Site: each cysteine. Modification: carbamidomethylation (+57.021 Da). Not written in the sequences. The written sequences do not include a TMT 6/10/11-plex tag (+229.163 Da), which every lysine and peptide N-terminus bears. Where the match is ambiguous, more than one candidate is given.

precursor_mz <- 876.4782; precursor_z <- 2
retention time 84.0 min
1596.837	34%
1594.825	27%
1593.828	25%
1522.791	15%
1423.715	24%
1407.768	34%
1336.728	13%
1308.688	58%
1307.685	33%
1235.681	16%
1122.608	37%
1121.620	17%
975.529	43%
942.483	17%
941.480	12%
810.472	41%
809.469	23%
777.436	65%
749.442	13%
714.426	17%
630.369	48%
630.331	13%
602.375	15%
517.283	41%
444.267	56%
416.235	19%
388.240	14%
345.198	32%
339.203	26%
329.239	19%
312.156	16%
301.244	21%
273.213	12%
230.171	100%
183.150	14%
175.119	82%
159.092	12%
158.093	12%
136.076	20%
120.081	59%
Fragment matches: y(1) +R (175.119), y(8) (975.529), y(10) +LF (1235.681), y(11) +T (1336.728), y(12) +A (1407.768), b(1) +D (345.198), b(2) +A (416.235), b(3) +T (517.283), b(4) +L (630.369), b(5) +F (777.436), y(1)-17 (158.093), a(2) (388.240), a(4) (602.375), a(5) (749.442), internal PLQ (339.203), imm. F (120.081), intact tag (230.171)
Peptide call: DATLFPLQVSFER
How sure: very high
Mods: only the fixed ones
Elemental formula: C78[13C]4H127N18[15N]O23
Calculated mass: 1750.9457 Da
Matched intensity: 53%
Cleavages seen: 6 of 12
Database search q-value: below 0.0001
Neutral mass: 1750.942 Da
Residues whose order the peaks leave open: P6-E12

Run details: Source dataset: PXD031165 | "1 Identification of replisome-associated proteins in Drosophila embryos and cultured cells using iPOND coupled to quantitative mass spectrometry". Taxonomy: Drosophila melanogaster. Digestion protease: trypsin. Fragmentation: HCD.